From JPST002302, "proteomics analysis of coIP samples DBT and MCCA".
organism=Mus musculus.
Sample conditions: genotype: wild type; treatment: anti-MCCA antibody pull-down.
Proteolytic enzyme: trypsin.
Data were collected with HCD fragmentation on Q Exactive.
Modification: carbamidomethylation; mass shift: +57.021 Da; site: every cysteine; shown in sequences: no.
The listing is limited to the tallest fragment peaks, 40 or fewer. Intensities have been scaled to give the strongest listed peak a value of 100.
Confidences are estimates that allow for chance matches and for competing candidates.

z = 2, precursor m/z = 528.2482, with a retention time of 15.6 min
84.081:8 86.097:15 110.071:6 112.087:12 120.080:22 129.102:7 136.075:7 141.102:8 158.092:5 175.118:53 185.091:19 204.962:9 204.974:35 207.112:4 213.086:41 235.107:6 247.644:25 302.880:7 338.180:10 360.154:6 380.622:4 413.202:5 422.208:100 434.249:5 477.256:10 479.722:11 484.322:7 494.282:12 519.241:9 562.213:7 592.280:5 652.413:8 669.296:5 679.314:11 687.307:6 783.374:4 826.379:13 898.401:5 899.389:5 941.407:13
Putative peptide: PDFSDYRR
Confidence: firm
Competing matches: -
Mods: none
Chemical formula: C46H66N14O15
Theoretical neutral mass: 1054.4832 Da
Explained intensity: 68%
Cleavages seen: 5 of 7
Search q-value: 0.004
From protein: Cytochrome b-c1 complex subunit Rieske, mitochondrial (Uqcrfs1, Q9CR68)
Protein's organism: Mus musculus
Neutral mass: 1054.482 Da
Specificity: one end was not made by the enzyme
Stretches of unproven order: S4-D5, Y6-R7
Ion assignments: {"y6++": 422.208, "y1": 175.118, "b2": 213.086, "imm F": 120.080, "a2": 185.091, "y7-NH3": 941.407, "y6-NH3": 826.379, "imm R-NH3": 112.087, "y3": 494.282, "y5-NH3": 679.314, "y7++": 479.722, "y3-NH3": 477.256, "p-H2O++": 519.241, "b5": 562.213, "imm Y": 136.075, "b3": 360.154, "int FS": 235.107, "y4-NH3": 592.280, "y1-NH3": 158.092, "y6-H2O++": 413.202, "int FS-CO": 207.112}